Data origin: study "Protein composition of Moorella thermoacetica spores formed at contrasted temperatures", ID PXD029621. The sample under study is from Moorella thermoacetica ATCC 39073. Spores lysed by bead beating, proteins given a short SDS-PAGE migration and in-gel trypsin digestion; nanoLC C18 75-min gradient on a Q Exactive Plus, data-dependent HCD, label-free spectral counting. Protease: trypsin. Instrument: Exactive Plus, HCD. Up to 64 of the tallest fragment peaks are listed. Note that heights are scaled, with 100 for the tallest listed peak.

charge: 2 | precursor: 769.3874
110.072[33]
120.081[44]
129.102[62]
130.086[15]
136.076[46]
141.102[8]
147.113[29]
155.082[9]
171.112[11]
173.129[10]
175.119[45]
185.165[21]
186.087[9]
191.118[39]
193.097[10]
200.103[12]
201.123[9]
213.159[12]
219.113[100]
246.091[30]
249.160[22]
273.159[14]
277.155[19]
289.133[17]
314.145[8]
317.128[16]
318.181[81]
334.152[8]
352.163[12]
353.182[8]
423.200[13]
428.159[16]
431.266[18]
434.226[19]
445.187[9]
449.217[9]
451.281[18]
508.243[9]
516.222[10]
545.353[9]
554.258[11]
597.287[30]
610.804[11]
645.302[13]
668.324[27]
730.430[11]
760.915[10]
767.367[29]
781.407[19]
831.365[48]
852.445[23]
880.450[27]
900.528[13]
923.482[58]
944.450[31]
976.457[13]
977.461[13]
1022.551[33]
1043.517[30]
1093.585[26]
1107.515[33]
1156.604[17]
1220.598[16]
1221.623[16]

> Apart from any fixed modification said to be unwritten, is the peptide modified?
No, there is none to report.

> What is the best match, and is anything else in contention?
MGGAQAVAALAYGTEK - firm

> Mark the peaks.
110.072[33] [none]
120.081[44] [none]
129.102[62] [y1-18]
130.086[15] [y1-17]
136.076[46] [Y immonium]
141.102[8] [none]
147.113[29] [y1]
155.082[9] [none]
171.112[11] [none]
173.129[10] [none]
175.119[45] [none]
185.165[21] [none]
186.087[9] [int(GGA)]
191.118[39] [none]
193.097[10] [none]
200.103[12] [none]
201.123[9] [none]
213.159[12] [none]
219.113[100] [none]
246.091[30] [b3]
249.160[22] [none]
273.159[14] [none]
277.155[19] [none]
289.133[17] [a4]
314.145[8] [int(GGAQ)]
317.128[16] [b4]
318.181[81] [none]
334.152[8] [none]
352.163[12] [none]
353.182[8] [none]
423.200[13] [none]
428.159[16] [b5-17]
431.266[18] [none]
434.226[19] [y4]
445.187[9] [b5]
449.217[9] [none]
451.281[18] [none]
508.243[9] [none]
516.222[10] [b6]
545.353[9] [none]
554.258[11] [none]
597.287[30] [y5]
610.804[11] [none]
645.302[13] [none]
668.324[27] [y6]
730.430[11] [none]
760.915[10] [none]
767.367[29] [none]
781.407[19] [y7]
831.365[48] [none]
852.445[23] [y8]
880.450[27] [none]
900.528[13] [none]
923.482[58] [y9]
944.450[31] [none]
976.457[13] [none]
977.461[13] [none]
1022.551[33] [y10]
1043.517[30] [none]
1093.585[26] [y11]
1107.515[33] [none]
1156.604[17] [none]
1220.598[16] [none]
1221.623[16] [none]

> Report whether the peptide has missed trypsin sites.
Zero.

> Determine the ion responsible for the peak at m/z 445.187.
m/z 445.187 is identified as b5, representing the first 5 residues (MGGAQ), charge 1+.

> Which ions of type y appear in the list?
y1, y4, y5, y6, y7, y8, y9, y10 and y11.

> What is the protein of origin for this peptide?
Histidinol dehydrogenase (hisD, Q2RGV8), residues 182 to 197 (not unique: other genes encoding it, 1).